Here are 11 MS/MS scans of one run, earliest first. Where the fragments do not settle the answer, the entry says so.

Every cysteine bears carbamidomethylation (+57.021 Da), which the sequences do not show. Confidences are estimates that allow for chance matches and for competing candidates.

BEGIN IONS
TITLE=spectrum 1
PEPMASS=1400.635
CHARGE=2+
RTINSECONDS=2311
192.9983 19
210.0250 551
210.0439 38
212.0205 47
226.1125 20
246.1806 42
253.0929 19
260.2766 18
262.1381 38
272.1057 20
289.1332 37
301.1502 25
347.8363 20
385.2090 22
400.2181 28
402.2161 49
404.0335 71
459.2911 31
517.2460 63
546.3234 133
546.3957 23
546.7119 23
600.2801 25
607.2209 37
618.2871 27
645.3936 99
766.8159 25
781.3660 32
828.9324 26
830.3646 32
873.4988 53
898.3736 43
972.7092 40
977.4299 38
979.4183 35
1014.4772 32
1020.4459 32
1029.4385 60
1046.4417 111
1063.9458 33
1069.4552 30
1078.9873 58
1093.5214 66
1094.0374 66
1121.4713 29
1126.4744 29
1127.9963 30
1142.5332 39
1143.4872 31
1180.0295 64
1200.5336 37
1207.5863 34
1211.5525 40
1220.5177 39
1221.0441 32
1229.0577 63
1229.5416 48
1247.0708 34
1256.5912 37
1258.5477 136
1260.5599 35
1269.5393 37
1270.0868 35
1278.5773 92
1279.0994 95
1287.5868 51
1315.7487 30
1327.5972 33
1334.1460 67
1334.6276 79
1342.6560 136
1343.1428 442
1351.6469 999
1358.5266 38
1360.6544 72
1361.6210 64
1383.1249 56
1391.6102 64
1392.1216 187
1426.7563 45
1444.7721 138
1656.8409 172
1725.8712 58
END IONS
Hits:
- CKLDTTEES[Phospho]PDERENTAVVSNVVK - almost certain
Elemental formula: C111H187N32O48PS; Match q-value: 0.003; Organism: Arabidopsis thaliana; Stretches of unproven order: C1-K2, T6-E8, P10-D11, R13-V18, N21-V22
Peaks accounted for:
1351.65	prec-H3PO4^2
1392.12	prec-NH3^2
1656.84	y15
1444.77	y13
1258.55	b11-H3PO4
546.32	y5
1046.44	b9-H3PO4
645.39	y6
1278.58	b23-H3PO4^2
1093.52	y20-H3PO4^2
1391.61	prec-H2O^2
1229.06	b22-H3PO4^2
517.25	b4
1029.44	b18-H3PO4^2
1078.99	b19-H3PO4^2
1725.87	y16-H3PO4
402.22	b3
1426.76	y13-H2O
246.18	y2
1142.53	y20^2
977.43	b8
289.13	b2
1269.54	b22-NH3^2
1256.59	y22^2
1207.59	y22-H3PO4^2
1327.60	b23^2
830.36	b7-H2O
1143.49	b10-H3PO4
459.29	y4
1315.75	y12
1069.46	b18-H2O^2
1128.00	b19^2
400.22	VVSN internal
618.29	b5
828.93	y15^2
600.28	b5-H2O
301.15	VSN internal
272.11	b2-NH3

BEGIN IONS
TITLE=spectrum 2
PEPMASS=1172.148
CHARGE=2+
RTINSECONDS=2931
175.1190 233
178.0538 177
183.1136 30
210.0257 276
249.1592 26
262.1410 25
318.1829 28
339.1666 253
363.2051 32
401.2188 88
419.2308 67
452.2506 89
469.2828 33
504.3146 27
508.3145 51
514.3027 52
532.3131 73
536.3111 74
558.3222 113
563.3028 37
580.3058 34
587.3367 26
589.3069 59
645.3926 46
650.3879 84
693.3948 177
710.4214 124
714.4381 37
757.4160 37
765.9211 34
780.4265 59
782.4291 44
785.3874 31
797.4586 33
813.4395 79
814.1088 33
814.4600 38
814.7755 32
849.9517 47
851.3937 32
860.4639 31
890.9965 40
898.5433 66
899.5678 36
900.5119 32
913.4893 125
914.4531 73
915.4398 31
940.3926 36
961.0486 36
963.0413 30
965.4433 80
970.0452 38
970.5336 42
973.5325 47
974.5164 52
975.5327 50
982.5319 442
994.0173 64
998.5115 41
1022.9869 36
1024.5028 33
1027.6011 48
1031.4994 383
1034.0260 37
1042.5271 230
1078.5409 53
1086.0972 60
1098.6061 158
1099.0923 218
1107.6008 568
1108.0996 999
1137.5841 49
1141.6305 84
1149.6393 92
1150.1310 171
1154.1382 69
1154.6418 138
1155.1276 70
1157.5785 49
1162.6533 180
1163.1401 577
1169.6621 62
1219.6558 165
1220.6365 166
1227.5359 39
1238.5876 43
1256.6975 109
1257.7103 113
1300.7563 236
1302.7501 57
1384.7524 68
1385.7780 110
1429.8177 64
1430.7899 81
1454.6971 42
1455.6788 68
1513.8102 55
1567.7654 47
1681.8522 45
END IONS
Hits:
- LGFTIILLTGRDEGHRSVTEK with an M+1 precursor - highly likely
Elemental formula: C103H172N30O32; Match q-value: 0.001; Stretches of unproven order: L1-F3, L7-D12, G14-R16, S17-E20
Peaks accounted for:
1163.14	prec-NH3^2
1300.76	b12
1042.53	y9
1162.65	prec-H2O^2
1098.61	b20^2
913.49	y8
401.22	b4-H2O
532.31	b5
419.23	b4
1429.82	b13
514.30	b5-H2O
1567.77	y14-NH3
645.39	b6
1454.70	y13-NH3
563.30	y5
1024.50	y9-H2O
318.18	b3

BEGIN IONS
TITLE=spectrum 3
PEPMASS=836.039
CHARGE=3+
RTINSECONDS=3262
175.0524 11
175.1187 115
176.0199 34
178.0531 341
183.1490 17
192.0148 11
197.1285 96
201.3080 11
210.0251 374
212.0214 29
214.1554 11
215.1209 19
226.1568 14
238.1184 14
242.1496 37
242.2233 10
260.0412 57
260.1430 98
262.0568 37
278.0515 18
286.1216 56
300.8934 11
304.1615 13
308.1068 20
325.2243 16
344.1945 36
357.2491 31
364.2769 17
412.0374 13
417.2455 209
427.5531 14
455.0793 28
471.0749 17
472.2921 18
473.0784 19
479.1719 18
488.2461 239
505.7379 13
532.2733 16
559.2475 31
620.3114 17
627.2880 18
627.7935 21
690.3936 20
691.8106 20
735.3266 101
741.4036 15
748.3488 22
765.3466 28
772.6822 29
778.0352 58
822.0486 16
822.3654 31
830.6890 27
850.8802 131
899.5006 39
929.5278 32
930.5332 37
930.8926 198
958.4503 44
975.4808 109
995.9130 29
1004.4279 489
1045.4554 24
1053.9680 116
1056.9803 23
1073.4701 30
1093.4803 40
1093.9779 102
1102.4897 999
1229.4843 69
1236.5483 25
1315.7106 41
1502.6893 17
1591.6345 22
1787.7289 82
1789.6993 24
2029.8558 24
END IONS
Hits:
- [Carbamyl]-MKPVFCGNFEYDARESDLER - more likely than not
- MK[Carbamyl]PVFCGNFEYDARESDLER - less likely
Same sequence; the site is what is uncertain.
Peaks accounted for (top candidate):
1102.49	y18^2
1004.43	y16^2
488.25	y8^2
417.25	y3
930.89	y15^2
850.88	y14^2
1053.97	y17^2
175.12	y1
975.48	y8
1093.98	y18-NH3^2
735.33	y18^3
197.13	PV internal
286.12	b2-NH3
958.45	y8-NH3
1093.48	b18-NH3^2
344.19	PVF internal
822.37	y13^2
995.91	y16-NH3^2
765.35	y12^2
1236.55	y10-NH3
748.35	y6
308.11	FC internal
691.81	y11^2
479.17	FCGN internal
472.29	KPVF internal
325.22	KPV internal
532.27	y4
226.16	KP internal
304.16	y2
175.05	b1

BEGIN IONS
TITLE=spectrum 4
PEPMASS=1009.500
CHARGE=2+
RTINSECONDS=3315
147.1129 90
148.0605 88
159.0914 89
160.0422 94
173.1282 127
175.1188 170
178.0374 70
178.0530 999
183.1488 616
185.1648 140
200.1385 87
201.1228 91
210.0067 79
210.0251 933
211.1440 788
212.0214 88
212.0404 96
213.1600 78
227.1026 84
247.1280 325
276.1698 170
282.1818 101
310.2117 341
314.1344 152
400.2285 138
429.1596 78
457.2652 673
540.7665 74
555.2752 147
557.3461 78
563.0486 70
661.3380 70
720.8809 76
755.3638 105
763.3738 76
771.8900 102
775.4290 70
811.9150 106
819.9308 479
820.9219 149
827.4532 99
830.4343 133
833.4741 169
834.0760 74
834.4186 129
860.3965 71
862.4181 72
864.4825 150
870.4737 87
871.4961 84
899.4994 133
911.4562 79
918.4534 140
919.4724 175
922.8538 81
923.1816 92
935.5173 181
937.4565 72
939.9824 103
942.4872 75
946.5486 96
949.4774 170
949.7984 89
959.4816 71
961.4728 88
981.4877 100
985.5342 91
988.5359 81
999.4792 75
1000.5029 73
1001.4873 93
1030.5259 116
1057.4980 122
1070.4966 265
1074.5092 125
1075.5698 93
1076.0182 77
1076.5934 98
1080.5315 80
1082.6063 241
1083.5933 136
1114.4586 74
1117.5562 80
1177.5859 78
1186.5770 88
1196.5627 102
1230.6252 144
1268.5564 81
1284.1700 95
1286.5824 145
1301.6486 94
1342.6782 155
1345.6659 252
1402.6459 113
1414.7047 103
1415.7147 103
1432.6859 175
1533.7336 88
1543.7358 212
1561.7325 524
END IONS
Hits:
- FKPLAGTDEASLDSEPLVE - almost certain
Elemental formula: C89H140N20O33; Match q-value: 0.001; Organism: Arabidopsis thaliana; Stretches of unproven order: F1-K2, P3-A5, G6-D8, P16-L17
Peaks accounted for:
457.27	y4
1561.73	b15
310.21	PLV internal
247.13	y2
1345.67	b13
1543.74	b15-H2O
1432.69	b14
276.17	b2
314.13	SEP internal
555.28	PLAGTD internal
1230.63	b12
830.43	b8
1030.53	b10
1415.71	b14-H2O 13C
1414.70	b14-H2O
282.18	PLA internal
148.06	y1
1533.73	a15
1117.56	b11
557.35	b5
429.16	DSEP internal
1000.50	prec-H2O^2
959.48	b9

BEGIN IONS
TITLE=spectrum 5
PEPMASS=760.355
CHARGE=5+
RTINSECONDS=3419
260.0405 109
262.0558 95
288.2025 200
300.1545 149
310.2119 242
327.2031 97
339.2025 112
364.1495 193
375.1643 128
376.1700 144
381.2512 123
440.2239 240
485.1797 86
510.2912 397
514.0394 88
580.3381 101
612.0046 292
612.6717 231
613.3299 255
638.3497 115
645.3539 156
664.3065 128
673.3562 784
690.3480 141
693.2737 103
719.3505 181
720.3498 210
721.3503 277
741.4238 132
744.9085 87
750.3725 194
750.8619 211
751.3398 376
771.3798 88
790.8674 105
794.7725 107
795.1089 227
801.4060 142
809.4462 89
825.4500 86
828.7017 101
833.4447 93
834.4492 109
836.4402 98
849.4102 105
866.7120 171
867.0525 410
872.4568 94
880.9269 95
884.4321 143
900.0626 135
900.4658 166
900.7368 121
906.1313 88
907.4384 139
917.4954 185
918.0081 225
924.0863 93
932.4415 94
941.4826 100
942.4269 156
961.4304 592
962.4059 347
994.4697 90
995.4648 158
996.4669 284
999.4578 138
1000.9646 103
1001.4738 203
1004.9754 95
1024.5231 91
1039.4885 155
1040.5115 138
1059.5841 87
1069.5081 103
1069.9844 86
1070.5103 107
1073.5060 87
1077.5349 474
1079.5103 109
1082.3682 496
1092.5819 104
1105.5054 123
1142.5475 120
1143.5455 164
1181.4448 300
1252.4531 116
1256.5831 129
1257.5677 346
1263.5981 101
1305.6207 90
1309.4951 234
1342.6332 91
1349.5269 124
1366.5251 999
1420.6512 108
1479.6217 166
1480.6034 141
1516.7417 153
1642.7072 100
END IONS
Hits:
- GAPIVAEYLGGAVN[Deamidated]CDAHHMTDPRADGLGVSSCIER with an M+1 precursor - more likely than not
- GAPIVAEYLGGAVNCDAHHMTDPRADGLGVSSCIER with an M+2 precursor - less likely
Deamidation and a 13C precursor both add about 1 Da.
Peaks accounted for (top candidate):
1077.53	y10
867.05	y23^3
751.34	y6
1001.47	y18^2 13C
750.37	y14-NH3^2
1516.74	y14
376.17	y6^2
801.41	b8
907.44	y8
999.46	y28^3
900.06	y24^3
664.31	y5
638.35	b7
339.20	b4
1000.96	y18^2
1069.51	y19^2
828.70	y22^3
1263.60	y12
932.44	y17^2

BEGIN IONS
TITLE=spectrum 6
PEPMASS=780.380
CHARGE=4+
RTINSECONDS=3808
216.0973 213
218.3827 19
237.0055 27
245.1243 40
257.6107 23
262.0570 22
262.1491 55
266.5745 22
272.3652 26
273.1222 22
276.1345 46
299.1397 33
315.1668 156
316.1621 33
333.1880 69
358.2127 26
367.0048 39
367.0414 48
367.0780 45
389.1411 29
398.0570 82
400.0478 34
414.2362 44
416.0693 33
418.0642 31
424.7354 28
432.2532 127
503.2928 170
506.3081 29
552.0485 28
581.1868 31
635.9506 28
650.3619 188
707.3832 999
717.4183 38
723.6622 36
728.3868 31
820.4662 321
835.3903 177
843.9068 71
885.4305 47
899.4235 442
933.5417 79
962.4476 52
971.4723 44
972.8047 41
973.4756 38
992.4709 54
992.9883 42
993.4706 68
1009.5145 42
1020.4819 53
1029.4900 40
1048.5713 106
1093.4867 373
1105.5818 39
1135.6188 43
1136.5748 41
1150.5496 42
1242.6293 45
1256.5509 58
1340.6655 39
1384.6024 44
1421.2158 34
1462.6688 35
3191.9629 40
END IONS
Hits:
- SQVVKEGYTIHGN[Ammonia-loss]TGDQWSDLLGFAVASR - about even
- SQVVKEGYTIHGNTGDQ[Ammonia-loss]WSDLLGFAVASR - less likely
Same sequence; the site is what is uncertain.
Peaks accounted for (top candidate):
707.38	y7
899.42	b17^2
1093.49	b20^2
820.47	y8
216.10	b2
650.36	y6
835.39	b16^2
503.29	y5
315.17	b3
432.25	y4
1048.57	y10
933.54	y9
333.19	y3
262.15	y2
992.47	b18^2
276.13	GFA internal
1242.63	b11
414.24	b4
1135.62	y11
245.12	y2-NH3
1105.58	b10
316.16	y3-NH3
728.39	b7

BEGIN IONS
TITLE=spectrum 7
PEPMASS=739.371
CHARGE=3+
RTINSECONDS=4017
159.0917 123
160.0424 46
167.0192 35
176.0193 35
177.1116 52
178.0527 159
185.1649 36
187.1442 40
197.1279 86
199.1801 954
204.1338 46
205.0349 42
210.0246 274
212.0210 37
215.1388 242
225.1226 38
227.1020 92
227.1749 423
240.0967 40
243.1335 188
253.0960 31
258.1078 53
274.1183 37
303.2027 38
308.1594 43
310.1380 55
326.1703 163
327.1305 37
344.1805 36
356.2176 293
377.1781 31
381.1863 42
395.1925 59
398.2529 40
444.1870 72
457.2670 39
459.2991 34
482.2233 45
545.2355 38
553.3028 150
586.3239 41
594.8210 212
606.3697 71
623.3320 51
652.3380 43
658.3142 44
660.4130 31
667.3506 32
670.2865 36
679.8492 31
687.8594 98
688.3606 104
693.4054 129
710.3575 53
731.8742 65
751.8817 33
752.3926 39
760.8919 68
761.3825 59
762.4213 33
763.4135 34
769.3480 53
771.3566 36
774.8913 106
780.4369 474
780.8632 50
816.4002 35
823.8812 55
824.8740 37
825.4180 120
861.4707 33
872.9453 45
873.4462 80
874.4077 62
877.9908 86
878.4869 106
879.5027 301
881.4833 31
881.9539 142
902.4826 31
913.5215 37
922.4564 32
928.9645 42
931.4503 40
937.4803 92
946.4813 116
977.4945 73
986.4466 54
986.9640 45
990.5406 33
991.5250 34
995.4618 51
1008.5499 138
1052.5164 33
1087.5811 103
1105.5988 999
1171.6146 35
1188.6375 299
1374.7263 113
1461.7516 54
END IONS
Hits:
- LIELTSSWT[Phospho]PEVSSFRVGK - almost certain
Elemental formula: C97H155N24O33P; Organism: Arabidopsis thaliana; Stretches of unproven order: S6-T9, G18-K19
Peaks accounted for:
1105.60	y10
199.18	a2
780.44	y7
227.17	b2
879.50	y8
1188.64	y11-H3PO4
356.22	b3
215.14	LT internal
594.82	y11-H3PO4^2
243.13	IE internal
326.17	PEV internal
553.30	y10^2
881.95	y16-H3PO4^2
1008.55	y9
693.41	y6
159.09	W immonium
825.42	y15-H3PO4^2
946.48	y17-H3PO4^2
1374.73	y12-H3PO4
774.89	y14-H3PO4^2
688.36	y12-H3PO4^2 13C
1087.58	y10-H2O
687.86	y12-H3PO4^2
227.10	PE internal
197.13	LT-H2O internal
606.37	y5
874.41	y15^2
823.88	y14^2
1461.75	y13-H3PO4
995.46	y17^2
204.13	y2
986.96	y17-NH3^2
308.16	PEV-H2O internal
187.14	LT-CO internal
457.27	IELT internal
225.12	IE-H2O internal
303.20	y3
274.12	SW internal
771.36	y13-H2O^2
344.18	ELT internal
991.53	y9-NH3
459.30	y4
763.41	y7-NH3
990.54	y9-H2O
762.42	y7-H2O

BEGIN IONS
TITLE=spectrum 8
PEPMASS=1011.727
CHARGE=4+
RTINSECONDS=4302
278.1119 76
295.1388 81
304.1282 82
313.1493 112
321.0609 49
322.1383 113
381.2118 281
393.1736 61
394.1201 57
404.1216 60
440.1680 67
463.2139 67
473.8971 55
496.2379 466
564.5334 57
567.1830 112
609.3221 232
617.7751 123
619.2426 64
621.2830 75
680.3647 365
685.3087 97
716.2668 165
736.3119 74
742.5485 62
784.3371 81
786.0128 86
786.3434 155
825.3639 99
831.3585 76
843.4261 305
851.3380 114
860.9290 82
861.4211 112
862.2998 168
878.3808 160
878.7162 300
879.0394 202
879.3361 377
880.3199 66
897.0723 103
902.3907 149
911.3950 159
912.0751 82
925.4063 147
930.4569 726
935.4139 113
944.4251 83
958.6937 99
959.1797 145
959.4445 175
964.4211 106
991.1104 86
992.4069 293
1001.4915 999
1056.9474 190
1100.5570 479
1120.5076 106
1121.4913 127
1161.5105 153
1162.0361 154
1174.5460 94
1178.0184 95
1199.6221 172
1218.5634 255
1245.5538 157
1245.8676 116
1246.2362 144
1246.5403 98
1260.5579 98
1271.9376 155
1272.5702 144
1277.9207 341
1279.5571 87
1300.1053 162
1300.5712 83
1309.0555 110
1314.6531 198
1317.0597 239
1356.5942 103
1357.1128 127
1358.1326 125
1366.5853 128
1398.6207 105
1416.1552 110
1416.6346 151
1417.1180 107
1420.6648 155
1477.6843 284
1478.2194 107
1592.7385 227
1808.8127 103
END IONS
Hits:
- VIPSQCENYIKNYIN[Ammonia-loss]GGQFDKDYDVVASYAIDYAK - less likely
- VIPSQCENYIKNYINGGQ[Ammonia-loss]FDKDYDVVASYAIDYAK - less likely
- VIPSQCENYIKN[Ammonia-loss]YINGGQFDKDYDVVASYAIDYAK - less likely
- VIPSQCEN[Ammonia-loss]YIKNYINGGQFDKDYDVVASYAIDYAK - less likely
Same sequence; the site is what is uncertain.
Peaks accounted for (top candidate):
1001.49	y9
930.46	y8
1100.56	y10
496.24	y4
680.36	y6
1277.92	y33^3
843.43	y7
381.21	y3
609.32	y5
1592.74	y14
1314.65	y12
1199.62	y11
716.27	PSQCEN internal
911.40	b8-NH3
1245.55	y32^3
1420.66	y25^2
1161.51	y21^2
1357.11	b23-NH3^2
322.14	ASY internal
313.15	PSQ internal
567.18	CENY internal
1120.51	y29^3
958.69	y33^4
304.13	ASY-H2O internal
860.93	y15^2
295.14	PSQ-H2O internal
463.21	YAID internal
393.17	ASYA internal
404.12	CEN internal
394.12	DYD internal

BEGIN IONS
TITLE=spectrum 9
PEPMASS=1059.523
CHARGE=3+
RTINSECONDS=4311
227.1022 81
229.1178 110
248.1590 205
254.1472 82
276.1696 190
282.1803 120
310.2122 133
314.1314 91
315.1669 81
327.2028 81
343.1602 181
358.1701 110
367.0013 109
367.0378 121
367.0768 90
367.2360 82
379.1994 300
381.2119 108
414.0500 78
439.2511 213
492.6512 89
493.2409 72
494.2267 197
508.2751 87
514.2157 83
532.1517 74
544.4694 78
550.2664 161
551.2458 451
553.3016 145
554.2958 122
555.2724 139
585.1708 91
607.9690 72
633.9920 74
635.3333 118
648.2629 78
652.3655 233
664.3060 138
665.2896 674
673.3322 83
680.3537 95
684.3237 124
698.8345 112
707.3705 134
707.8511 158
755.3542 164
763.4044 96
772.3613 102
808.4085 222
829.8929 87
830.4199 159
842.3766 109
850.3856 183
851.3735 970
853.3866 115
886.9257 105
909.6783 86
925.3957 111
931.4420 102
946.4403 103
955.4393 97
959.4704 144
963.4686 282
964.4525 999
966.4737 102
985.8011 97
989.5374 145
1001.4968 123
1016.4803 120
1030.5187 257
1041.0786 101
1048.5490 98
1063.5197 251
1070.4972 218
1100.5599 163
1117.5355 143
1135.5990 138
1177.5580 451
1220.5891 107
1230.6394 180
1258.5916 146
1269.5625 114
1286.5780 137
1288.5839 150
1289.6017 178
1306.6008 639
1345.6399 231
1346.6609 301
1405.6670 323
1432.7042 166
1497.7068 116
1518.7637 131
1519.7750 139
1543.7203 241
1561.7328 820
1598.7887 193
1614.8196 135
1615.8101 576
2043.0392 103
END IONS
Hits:
- FKPLAGTDEASLDSEPLVENVLWN[Deamidated]GNMTK - about even
- FKPLAGTDEASLDSEPLVENVLWNGN[Deamidated]MTK - about even
Same sequence; the site is what is uncertain.
Organism: Arabidopsis thaliana
Peaks accounted for (top candidate):
964.45	y8
851.37	y7
1561.73	b15
665.29	y6
1306.60	y11
1615.81	y14
1177.56	y10
1405.67	y12
379.20	y3
1030.52	b10
1063.52	y9
1543.72	b15-H2O
652.37	PLVENV internal
1345.64	b13
808.41	y14^2
439.25	EPLV internal
248.16	y2
1598.79	y14-NH3
276.17	b2
343.16	VEN internal
1230.64	b12
1432.70	b14
550.27	y5
707.85	b14-H2O^2
1288.58	y11-H2O
959.47	b9
1117.54	b11
1519.78	y13 13C
555.27	PLAGTD internal
310.21	PLV internal
1518.76	y13
282.18	PLA internal
229.12	LD internal
946.44	y8-H2O
772.36	b15-H2O^2
314.13	SEP internal
829.89	b16^2
673.33	b13^2
227.10	EP internal
327.20	NVL internal
648.26	y6-NH3
493.24	y4

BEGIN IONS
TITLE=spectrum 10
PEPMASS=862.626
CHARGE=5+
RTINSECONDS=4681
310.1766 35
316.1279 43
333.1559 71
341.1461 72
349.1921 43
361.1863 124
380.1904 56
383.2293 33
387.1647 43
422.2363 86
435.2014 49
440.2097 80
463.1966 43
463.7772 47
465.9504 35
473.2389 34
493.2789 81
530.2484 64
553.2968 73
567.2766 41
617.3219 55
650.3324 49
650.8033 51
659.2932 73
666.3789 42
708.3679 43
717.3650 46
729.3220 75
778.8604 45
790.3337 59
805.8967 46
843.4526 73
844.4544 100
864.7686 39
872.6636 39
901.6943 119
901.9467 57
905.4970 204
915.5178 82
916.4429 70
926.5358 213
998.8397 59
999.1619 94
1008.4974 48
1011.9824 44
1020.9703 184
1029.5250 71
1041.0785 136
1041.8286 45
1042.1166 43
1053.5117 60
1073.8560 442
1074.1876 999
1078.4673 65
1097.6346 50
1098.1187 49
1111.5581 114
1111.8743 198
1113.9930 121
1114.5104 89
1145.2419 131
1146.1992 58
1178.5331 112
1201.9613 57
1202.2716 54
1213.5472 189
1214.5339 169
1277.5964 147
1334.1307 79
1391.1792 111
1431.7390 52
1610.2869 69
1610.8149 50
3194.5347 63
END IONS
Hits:
- VFNFAAGPATLPENVLLKAQADLYNWRGSGMSVMEMSHR with an M+1 precursor - more likely than not
- VFNFAAGPATLPEN[Deamidated]VLLKAQADLYNWRGSGMSVMEMSHR - less likely
Deamidation and a 13C precursor both add about 1 Da.
Peaks accounted for (top candidate):
1074.19	y28^3 13C
1073.86	y28^3
1213.55	y21^2
1020.97	y17^2
1277.60	y22^2
1145.24	y30^3
361.19	b3
1113.99	y19^2
1111.56	b31^3
1334.13	y23^2
553.30	PENVL internal
659.29	y5
341.15	PEN internal
333.16	NFA internal
1610.29	y28^2
1078.47	y18^2
530.25	y4
790.33	y6
650.33	b6
387.16	y6-NH3^2
666.38	PENVLL internal
383.23	PATL internal

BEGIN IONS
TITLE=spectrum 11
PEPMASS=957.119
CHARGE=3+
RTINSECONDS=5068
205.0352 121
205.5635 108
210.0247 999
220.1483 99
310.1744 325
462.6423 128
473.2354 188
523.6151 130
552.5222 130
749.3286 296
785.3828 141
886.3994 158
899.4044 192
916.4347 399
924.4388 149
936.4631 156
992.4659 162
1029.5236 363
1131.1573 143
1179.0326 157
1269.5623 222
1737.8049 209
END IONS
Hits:
- VGGDGKDAWVFDIDETLLSNIEYYK with a sodium ion in place of a proton (+21.982 Da); the site is not settled - about even
Peaks accounted for:
916.43	y7
1029.52	y8
310.17	y2
749.33	b14^2
1737.80	y14
899.40	y7-NH3
473.24	y3
992.47	y16^2
886.40	b9

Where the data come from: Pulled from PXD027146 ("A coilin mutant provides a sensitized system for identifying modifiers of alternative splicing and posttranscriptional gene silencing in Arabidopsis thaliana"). The analysed material came from Arabidopsis thaliana. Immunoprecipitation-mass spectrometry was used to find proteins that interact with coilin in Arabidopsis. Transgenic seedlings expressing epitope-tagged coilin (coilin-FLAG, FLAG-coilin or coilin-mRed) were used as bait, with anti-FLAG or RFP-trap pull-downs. The sample: strain: Col-0; material: seedlings; time: 2 weeks old. Protein cleavage by trypsin. Peptides were fragmented with HCD and the spectra were recorded on Q Exactive.